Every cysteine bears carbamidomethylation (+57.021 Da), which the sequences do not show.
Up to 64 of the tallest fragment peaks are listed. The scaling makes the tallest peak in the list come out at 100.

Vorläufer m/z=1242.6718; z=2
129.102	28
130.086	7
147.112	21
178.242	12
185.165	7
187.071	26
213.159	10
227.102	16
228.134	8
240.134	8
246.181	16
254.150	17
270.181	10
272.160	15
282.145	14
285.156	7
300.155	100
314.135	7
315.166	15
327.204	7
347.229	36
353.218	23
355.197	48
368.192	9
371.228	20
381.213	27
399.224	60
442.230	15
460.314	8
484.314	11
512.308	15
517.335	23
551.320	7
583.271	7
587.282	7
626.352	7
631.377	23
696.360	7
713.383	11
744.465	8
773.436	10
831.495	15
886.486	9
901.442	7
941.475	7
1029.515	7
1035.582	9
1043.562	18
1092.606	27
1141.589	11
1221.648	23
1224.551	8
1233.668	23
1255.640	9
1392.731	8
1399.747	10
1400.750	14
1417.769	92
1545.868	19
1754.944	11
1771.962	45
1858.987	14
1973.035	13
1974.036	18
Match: EGIVINSPEKPVEGGFSLNGLTVK
Assignment confidence: 0.99
Formula: C111H182N28O36
Precursor mass error: +0.8 ppm
Matched intensity: 89%
Bonds covered: 19 of 23
From protein: Leucine--tRNA ligase (leuS, A0A2M8MBA4)
Protein positions: 436-459
Species: Prevotella intermedia
Peak identities: y1 +K = 147.112 | y2 +V = 246.181 | y3 +T = 347.229 | y4 +L = 460.314 | y5 +G = 517.335 | y6 +N = 631.377 | y7 +L = 744.465 | y8 +S = 831.495 | y10 +GF = 1035.582 | y11 +G = 1092.606 | y12 +E = 1221.648 | y14 +PV = 1417.769 | y15 +K = 1545.868 | y15^2 = 773.436 | y17 +PE = 1771.962 | y17^2 = 886.486 | y18 +S = 1858.987 | y19 +N = 1973.035 | y20^2 +I = 1043.562 | b2 +EG = 187.071 | b3 +I = 300.155 | b4 +V = 399.224 | b5 +I = 512.308 | b6 +N = 626.352 | b7 +S = 713.383 | b13 = 1392.731 | y1-H2O = 129.102 | y1-NH3 = 130.086 | y14-H2O = 1399.747 | y14-NH3 = 1400.750 | y17-NH3 = 1754.944 | b3-H2O = 282.145 | b4-H2O = 381.213 | b7-NH3 = 696.360 | a3 = 272.160 | a4 = 371.228 | a5 = 484.314 | p-H2O^2 = 1233.668 | internal IV-CO = 185.165 | internal IV = 213.159 | internal PE = 227.102 | internal IN = 228.134 | internal GIV = 270.181 | internal LNG = 285.156 | internal SPE = 314.135 | internal INS = 315.166 | internal VIN = 327.204 | internal PEK = 355.197 | internal SPEK = 442.230 | internal PEKPV = 551.320 | internal PVEGGF = 587.282 | y19 isotope = 1974.036

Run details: Species sampled: Prevotella intermedia ATCC 25611 = DSM 20706. Sample details: strain: ATCC 25611; medium: brain-heart infusion and tryptic soy broth with hemin, vitamin K and cysteine; time: 24 h growth. Digestion was done with trypsin. Note that the instrument was Orbitrap Fusion Lumos.